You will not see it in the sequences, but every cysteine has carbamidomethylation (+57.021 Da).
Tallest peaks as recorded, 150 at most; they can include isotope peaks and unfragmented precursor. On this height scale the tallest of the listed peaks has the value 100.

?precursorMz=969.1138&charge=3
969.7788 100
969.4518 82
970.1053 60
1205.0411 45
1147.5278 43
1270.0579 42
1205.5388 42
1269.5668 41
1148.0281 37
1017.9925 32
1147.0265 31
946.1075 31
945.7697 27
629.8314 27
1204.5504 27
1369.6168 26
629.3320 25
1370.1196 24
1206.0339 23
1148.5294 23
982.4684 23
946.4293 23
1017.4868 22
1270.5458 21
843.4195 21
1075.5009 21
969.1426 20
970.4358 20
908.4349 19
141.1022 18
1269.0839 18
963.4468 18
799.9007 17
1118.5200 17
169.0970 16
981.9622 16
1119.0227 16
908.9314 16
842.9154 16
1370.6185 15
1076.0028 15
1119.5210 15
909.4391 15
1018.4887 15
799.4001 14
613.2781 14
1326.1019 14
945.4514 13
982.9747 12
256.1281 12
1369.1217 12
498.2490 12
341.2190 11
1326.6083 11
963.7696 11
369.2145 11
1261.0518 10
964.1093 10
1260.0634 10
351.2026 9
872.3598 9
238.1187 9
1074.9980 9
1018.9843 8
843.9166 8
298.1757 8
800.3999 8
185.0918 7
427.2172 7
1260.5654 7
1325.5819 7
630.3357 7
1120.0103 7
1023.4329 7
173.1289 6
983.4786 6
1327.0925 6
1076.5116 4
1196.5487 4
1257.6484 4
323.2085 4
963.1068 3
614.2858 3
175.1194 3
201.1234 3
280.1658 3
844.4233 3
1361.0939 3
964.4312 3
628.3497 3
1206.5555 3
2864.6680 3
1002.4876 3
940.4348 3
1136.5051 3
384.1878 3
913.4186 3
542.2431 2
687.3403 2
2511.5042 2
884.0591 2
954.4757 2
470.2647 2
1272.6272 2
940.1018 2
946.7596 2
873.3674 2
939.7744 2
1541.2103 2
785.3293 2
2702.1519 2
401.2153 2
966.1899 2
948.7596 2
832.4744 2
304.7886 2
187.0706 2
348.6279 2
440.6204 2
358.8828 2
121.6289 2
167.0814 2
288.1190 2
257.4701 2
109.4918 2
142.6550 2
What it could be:
1) APSLEDGSDAFMSPQDVRGTSENLPER (very high)
Molecular formula: C120H189N35O47S
Error: -0.0 ppm
Backbone bonds with an ion: 18 of 26
Protein's organism: Homo sapiens
Stretches of unproven order: A1-P2, S8-D9, P14-D16, V17-R18, T20-S21, N23-L24, P25-E26
Assignments:
| m/z | ion |
|---|---|
| 175.1194 | y1 |
| 401.2153 | y3 |
| 628.3497 | y5 |
| 945.4514 | y8 |
| 1002.4876 | y9 |
| 1257.6484 | y11 |
| 629.3320 | y11++ |
| 799.4001 | y14++ |
| 842.9154 | y15++ |
| 908.4349 | y16++ |
| 981.9622 | y17++ |
| 1017.4868 | y18++ |
| 1118.5200 | y20++ |
| 1147.0265 | y21++ |
| 1204.5504 | y22++ |
| 1269.0839 | y23++ |
| 1325.5819 | y24++ |
| 1369.1217 | y25++ |
| 169.0970 | b2 |
| 256.1281 | b3 |
| 369.2145 | b4 |
| 498.2490 | b5 |
| 613.2781 | b6 |
| 872.3598 | b9 |
| 1074.9980 | b21++ |
| 384.1878 | y3-NH3 |
| 1260.0634 | y23-H2O++ |
| 238.1187 | b3-H2O |
| 351.2026 | b4-H2O |
| 141.1022 | a2 |
| 341.2190 | a4 |
| 963.1068 | parent-H2O+++ |
| 963.4468 | parent-NH3+++ |
| 167.0814 | int(PS-H2O) |
| 173.1289 | int(SL-CO) |
| 185.0918 | int(PS) |
| 187.0706 | int(DA) |
| 201.1234 | int(SL) |
| 280.1658 | int(PSL-H2O) |
| 298.1757 | int(PSL) |
| 427.2172 | int(PSLE) |
| 542.2431 | int(PSLED) |
| 614.2858 | b6 isotope |
| 629.8314 | y11++ isotope |
| 630.3357 | y11++ 2nd isotope |
| 799.9007 | y14++ isotope |
| 800.3999 | y14++ 2nd isotope |
| 843.4195 | y15++ isotope |
| 843.9166 | y15++ 2nd isotope |
| 844.4233 | y15++ 3rd isotope |
| 873.3674 | b9 isotope |
| 908.9314 | y16++ isotope |
| 909.4391 | y16++ 2nd isotope |
| 982.4684 | y17++ isotope |
| 982.9747 | y17++ 2nd isotope |
| 983.4786 | y17++ 3rd isotope |
| 1017.9925 | y18++ isotope |
| 1018.4887 | y18++ 2nd isotope |
| 1018.9843 | y18++ 3rd isotope |
| 1075.5009 | b21++ isotope |
| 1076.0028 | b21++ 2nd isotope |
| 1076.5116 | b21++ 3rd isotope |
| 1119.0227 | y20++ isotope |
| 1119.5210 | y20++ 2nd isotope |
| 1147.5278 | y21++ isotope |
| 1148.0281 | y21++ 2nd isotope |
| 1148.5294 | y21++ 3rd isotope |
| 1260.5654 | y23-H2O++ isotope |
| 1369.6168 | y25++ isotope |
| 1370.1196 | y25++ 2nd isotope |
| 1370.6185 | y25++ 3rd isotope |

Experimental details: Sample from Homo sapiens. Sample conditions: method: Q Exactive, LC-MS/MS. Peptides were generated by digestion with trypsin. Ions fragmented via HCD.